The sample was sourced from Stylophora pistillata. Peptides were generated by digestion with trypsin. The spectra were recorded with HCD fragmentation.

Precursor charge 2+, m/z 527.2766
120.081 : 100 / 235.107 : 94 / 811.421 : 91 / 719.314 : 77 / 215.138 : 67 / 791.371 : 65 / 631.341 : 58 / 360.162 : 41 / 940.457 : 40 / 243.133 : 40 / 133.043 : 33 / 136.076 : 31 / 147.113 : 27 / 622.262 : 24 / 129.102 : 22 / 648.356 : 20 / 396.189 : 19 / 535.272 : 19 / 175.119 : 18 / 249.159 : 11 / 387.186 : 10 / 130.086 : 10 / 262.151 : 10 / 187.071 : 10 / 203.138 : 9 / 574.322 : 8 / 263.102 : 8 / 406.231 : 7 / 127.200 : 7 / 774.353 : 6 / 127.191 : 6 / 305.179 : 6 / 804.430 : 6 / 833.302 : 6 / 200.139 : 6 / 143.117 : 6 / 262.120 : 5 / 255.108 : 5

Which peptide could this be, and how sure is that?
IEYIETSAK (99%)

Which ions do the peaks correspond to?
129.102: y1-H2O+
130.086: y1-NH3+
136.076: immonium Y
147.113: y1+
200.139: y2-H2O+
215.138: a2+
243.133: b2+
305.179: y3+
406.231: y4+
535.272: y5+
631.341: y6-NH3+
648.356: y6+
811.421: y7+
940.457: y8+

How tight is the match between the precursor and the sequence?
The calculated m/z equals 527.2768; accordingly, the error equals -0.3 ppm.

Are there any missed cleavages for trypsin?
There are none.

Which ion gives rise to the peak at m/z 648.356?
At m/z 648.356 the ion is y6+, which denotes the last 6 residues (IETSAK), charge 1+.